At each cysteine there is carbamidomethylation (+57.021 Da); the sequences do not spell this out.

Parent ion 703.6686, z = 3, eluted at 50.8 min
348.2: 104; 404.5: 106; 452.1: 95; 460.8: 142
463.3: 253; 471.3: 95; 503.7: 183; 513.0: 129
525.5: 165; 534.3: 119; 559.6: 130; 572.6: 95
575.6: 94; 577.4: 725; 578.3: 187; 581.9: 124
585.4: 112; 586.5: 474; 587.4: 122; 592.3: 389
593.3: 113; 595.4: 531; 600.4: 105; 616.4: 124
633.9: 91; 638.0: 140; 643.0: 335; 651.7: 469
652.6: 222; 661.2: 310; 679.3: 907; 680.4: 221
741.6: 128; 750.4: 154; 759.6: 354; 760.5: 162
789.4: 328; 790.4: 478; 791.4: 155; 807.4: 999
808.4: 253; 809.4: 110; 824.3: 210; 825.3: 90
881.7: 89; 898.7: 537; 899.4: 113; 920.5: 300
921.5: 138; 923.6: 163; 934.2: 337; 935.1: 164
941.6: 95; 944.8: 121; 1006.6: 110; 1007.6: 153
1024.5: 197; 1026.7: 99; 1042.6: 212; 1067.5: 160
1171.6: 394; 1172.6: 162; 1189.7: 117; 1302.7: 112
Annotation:
807.4  y8
679.3  y7
898.7  y16^2+
595.4  b10^2+
586.5  b10-H2O^2+
651.7  b11^2+
1171.6  b10-H2O
592.3  y6
759.6  b13^2+
934.2  y17^2+
643.0  b11-H2O^2+
789.4  y8-H2O
920.5  y9
463.3  y5
808.4  y8 iso1
680.4  y7 iso1
1042.6  b9
1024.5  b9-H2O
525.5  y10-H2O^2+
923.6  b8-H2O
1172.6  b10-H2O iso1
1067.5  y10
750.4  b13-H2O^2+
460.8  y9^2+
921.5  y9 iso1
513.0  b9-H2O^2+
534.3  y10^2+
1189.7  b10
593.3  y6 iso1
1302.7  b11
348.2  y4
471.3  b8^2+
941.6  b8
881.7  b15^2+
Suggested sequence: ELAPRCN[Deamidated]VTFLQSEDGSGK
Estimated confidence: probable
Other candidates: nothing close
Calculated monoisotopic mass: 2107.9844 Da
Precursor mass error: -0.2 ppm
Share of listed intensity explained: 65%
Taxon: Gallus gallus
Precursor neutral mass: 2107.984 Da
Order not shown by the fragments: E1-L2, P4-V8, G16-K19

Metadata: The sample was sourced from Gallus gallus. Recorded for this sample: material: spermatozoa. Digestion was done with trypsin. Source instrument: LTQ Orbitrap Velos. Fragment tolerance: 0.5 m/z.